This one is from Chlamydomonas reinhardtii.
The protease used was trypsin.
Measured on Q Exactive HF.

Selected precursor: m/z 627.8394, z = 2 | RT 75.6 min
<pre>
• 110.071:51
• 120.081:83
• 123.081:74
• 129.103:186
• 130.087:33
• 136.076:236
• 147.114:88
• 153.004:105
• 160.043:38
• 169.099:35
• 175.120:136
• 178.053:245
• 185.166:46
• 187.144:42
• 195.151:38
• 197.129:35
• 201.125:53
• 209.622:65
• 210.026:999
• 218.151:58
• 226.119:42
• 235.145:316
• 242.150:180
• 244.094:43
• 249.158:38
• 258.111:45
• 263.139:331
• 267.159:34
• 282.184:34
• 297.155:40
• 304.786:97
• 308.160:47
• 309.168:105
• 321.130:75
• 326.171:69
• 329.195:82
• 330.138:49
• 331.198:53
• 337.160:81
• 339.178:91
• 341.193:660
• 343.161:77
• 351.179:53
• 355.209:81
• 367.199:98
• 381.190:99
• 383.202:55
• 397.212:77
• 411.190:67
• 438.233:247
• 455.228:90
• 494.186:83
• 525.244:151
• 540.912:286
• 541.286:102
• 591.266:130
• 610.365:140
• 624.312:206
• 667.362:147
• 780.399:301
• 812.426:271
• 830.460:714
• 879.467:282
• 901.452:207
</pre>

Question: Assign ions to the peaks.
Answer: 263.139: b2; 235.145: a2; 780.399: y8; 879.467: y9; 438.233: y4; 136.076: Y immonium; 129.103: y1-18; 242.150: AVA internal; 367.199: y3; 147.114: y1; 343.161: VGDA internal; 244.094: GDA internal; 130.087: y1-17

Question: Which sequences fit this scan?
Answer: VYIVGDAVAYGK
Estimated probability: 99%

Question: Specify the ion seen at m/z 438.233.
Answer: You are looking at y4 at m/z 438.233, which corresponds to the last 4 residues (AYGK), charge 1+.

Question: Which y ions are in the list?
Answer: y1, y3, y4, y8 and y9.

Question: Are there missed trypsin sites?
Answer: No missed sites.

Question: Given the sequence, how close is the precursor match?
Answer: From the calculated m/z, 627.8401, an error of -1.1 ppm follows.